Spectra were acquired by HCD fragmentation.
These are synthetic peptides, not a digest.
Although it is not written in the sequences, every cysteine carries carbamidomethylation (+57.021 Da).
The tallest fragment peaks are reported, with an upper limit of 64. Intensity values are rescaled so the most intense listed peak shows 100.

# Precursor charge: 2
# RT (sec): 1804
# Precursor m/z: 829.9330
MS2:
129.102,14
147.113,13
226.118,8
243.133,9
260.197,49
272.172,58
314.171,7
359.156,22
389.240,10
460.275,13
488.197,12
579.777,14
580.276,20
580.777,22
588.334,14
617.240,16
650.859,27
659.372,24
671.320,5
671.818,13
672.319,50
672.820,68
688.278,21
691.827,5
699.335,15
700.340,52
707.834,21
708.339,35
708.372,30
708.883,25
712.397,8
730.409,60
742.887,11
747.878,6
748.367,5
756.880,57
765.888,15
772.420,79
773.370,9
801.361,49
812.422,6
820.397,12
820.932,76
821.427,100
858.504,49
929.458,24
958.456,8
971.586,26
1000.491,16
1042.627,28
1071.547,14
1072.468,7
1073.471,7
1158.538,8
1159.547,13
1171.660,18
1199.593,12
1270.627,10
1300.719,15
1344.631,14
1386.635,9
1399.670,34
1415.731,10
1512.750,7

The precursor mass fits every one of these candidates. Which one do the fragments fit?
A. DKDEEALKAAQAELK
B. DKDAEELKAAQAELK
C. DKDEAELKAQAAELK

A fits best. b and y ions matched to peaks: 29 for A, 26 for B and 26 for C.

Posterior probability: 99%
Fragment matches: y1 (147.113), y2 (260.197), y3 (389.240), y4 (460.275), y5 (588.334), y6 (659.372), y7 (730.409), y8 (858.504), y9 (971.586), y10 (1042.627), y11 (1171.660), y12 (1300.719), y12++ (650.859), y13 (1415.731), y13++ (708.372), y14++ (772.420), b3 (359.156), b4 (488.197), b5 (617.240), b6 (688.278), b7 (801.361), b8 (929.458), b9 (1000.491), b11 (1199.593), b12 (1270.627), b13 (1399.670), b13++ (700.340), b14 (1512.750), b14++ (756.880), y1-H2O (129.102), y7-H2O (712.397), b2-H2O (226.118), b13-NH3++ (691.827), b14-H2O++ (747.878), b14-NH3++ (748.367), a7 (773.370), parent-H2O++ (820.932), parent-NH3++ (821.427), int. EL (243.133), int. EAL (314.171)